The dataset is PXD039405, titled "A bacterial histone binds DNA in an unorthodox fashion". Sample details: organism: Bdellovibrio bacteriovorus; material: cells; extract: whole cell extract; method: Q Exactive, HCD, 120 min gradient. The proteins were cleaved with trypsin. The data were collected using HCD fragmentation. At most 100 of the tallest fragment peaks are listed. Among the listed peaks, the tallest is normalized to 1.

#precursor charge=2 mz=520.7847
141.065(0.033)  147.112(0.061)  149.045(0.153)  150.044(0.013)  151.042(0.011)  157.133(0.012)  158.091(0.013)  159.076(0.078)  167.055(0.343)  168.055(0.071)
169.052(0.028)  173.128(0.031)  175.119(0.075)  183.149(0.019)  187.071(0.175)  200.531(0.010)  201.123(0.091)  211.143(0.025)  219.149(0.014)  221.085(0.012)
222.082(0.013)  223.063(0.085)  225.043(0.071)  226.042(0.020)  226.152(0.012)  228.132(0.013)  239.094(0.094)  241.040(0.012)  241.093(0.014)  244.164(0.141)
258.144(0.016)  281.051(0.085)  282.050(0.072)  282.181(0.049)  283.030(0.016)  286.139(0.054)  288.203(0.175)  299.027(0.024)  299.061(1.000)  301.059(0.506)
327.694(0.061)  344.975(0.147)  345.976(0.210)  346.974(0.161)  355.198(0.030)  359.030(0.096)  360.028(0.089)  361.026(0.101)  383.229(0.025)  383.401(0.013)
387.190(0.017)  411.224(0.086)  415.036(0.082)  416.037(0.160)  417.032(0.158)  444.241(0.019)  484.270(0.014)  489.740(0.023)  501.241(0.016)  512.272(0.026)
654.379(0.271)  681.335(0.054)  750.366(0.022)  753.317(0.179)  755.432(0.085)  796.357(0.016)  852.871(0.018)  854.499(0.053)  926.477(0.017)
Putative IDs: {"GEVTPLAEPK": "99%"}
Precursor error: -0.1 ppm | Intensity explained: 18% | Observed mass: 1039.555 Da | Residues whose order the peaks leave open: G1-E2, P5-L6, A7-E8
Peak assignments:
- 654.379: y6
- 187.071: b2
- 244.164: y2
- 755.432: y7
- 159.076: a2
- 147.112: y1
- 327.694: y6++
- 286.139: b3
- 854.499: y8
- 355.198: y3-H2O
- 512.272: prec-NH3++
- 444.241: y4
- 387.190: b4
- 258.144: a3